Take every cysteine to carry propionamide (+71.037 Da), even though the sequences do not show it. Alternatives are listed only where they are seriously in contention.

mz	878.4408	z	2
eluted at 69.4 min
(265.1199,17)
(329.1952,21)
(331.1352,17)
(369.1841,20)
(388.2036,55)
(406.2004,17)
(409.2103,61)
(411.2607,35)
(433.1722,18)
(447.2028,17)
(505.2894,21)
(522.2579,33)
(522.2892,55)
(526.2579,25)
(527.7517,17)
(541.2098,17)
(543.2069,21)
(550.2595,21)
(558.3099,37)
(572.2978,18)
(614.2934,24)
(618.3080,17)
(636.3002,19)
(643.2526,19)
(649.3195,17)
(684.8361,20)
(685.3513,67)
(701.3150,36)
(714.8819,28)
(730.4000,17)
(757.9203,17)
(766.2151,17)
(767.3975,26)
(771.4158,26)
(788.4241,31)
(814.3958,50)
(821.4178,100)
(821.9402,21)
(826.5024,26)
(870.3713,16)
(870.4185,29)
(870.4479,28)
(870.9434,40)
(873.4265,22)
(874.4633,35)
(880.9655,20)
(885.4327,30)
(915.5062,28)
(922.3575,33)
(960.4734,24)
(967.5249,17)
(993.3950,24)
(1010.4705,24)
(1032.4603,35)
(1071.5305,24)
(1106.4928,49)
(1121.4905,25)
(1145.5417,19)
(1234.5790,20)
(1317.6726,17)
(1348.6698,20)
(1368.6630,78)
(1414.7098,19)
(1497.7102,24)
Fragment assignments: 409.2103 -> y3; 522.2892 -> y4; 685.3513 -> y5; 814.3958 -> y6; 885.4327 -> y7; 636.3002 -> y11++; 1368.6630 -> y12; 684.8361 -> y12++; 388.2036 -> b4; 614.2934 -> b6; 701.3150 -> b7; 1071.5305 -> b11; 1234.5790 -> b12; 527.7517 -> b11-NH3++
Possible sequences:
- KMGAPESGLAEYLFDK: 99%
Monoisotopic mass: 1754.8549 Da; Share of listed intensity explained: 31%; Bonds covered: 9 of 15; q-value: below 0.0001; Order not fixed by the main ion series: K1-A4, G8-L9, F14-K16

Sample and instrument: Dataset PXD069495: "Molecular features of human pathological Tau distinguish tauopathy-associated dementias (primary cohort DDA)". This sample is of Homo sapiens origin. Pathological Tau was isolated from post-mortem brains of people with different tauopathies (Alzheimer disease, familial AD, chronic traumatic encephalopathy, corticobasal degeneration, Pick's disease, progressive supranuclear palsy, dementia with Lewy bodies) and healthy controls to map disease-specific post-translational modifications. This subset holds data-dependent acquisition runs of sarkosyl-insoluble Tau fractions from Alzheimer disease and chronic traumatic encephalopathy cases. For digestion, trypsin was used. The data come from timsTOF Pro.